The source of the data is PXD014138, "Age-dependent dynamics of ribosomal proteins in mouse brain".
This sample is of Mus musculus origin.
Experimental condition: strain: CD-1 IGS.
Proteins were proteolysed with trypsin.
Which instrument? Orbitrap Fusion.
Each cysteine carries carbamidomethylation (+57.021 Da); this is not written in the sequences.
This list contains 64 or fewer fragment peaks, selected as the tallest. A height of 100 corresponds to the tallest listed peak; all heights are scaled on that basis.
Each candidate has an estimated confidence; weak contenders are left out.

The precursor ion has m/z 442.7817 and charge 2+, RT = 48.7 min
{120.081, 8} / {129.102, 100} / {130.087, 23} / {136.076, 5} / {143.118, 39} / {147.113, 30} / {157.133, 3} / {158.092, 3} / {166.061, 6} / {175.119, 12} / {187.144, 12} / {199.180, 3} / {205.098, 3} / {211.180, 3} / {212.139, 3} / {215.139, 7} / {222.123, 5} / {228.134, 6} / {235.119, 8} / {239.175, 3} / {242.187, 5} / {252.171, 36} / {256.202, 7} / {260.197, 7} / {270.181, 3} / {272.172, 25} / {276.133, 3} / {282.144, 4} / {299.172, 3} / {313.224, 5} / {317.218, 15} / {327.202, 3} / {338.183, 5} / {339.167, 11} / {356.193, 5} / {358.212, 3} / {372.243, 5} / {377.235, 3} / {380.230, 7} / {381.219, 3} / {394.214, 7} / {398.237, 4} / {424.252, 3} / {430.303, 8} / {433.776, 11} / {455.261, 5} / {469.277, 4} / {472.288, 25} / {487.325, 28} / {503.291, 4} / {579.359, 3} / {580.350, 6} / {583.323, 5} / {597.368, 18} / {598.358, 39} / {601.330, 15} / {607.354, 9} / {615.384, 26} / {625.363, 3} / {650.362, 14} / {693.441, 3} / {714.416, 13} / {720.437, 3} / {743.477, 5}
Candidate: [+27.9949]-IKQGLGLK (prob. 0.90)
Mods: formylation on the N-terminus
Theoretical neutral mass: 883.5491 Da
Precursor mass error: -0.3 ppm
From protein: Argininosuccinate synthase (Ass1, P16460)
Taxon: Mus musculus
Neutral mass: 883.549 Da
Assigned peaks: 129.102 [y1-H2O]; 130.087 [y1-NH3]; 147.113 [y1]; 228.134 [b4²⁺]; 242.187 [a2]; 252.171 [b2-H2O]; 260.197 [y2]; 270.181 [b2]; 299.172 [int. QGL]; 317.218 [y3]; 356.193 [int. QGLG]; 372.243 [y7²⁺]; 380.230 [b3-H2O]; 398.237 [b3]; 430.303 [y4]; 433.776 [precursor-H2O²⁺]; 455.261 [b4]; 487.325 [y5]; 597.368 [a6]; 598.358 [y6-NH3]; 607.354 [b6-H2O]; 615.384 [y6]; 625.363 [b6]; 720.437 [b7-H2O]; 743.477 [y7]